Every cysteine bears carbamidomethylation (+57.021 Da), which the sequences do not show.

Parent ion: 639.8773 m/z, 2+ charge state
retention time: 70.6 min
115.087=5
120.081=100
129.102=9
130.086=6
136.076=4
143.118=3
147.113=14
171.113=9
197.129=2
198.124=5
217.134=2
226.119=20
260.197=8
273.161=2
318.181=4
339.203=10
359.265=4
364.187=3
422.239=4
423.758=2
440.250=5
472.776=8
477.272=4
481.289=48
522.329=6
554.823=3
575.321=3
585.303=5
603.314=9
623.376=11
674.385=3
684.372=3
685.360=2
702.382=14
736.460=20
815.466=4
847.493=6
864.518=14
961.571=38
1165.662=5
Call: LGFPQLTYVIK (99%)
Modified residues: none
Formula: C63H99N13O15
Monoisotopic mass: 1277.7384 Da
Mass error: +1.3 ppm
Explained intensity: 92%
Bond coverage: 10 of 10
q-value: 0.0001
Measured neutral mass: 1277.740 Da
Residues the ladder does not order: none
Matched peaks:
120.081 → immonium F
129.102 → y1-H2O
130.086 → y1-NH3
136.076 → immonium Y
143.118 → a2
147.113 → y1
171.113 → b2
198.124 → int. PQ-CO
226.119 → int. PQ
260.197 → y2
318.181 → b3
339.203 → int. PQL
359.265 → y3
364.187 → int. TYV
423.758 → y7-H2O²⁺
440.250 → int. PQLT
472.776 → y8-NH3²⁺
477.272 → int. LTYV
481.289 → y8²⁺
522.329 → y4
554.823 → y9²⁺
603.314 → int. PQLTY
623.376 → y5
702.382 → int. PQLTYV
736.460 → y6
847.493 → y7-NH3
864.518 → y7
961.571 → y8
1165.662 → y10

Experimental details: Proteins were subjected to digestion with trypsin. The fragmentation method was HCD, and the measurements were made on Orbitrap Exploris 480.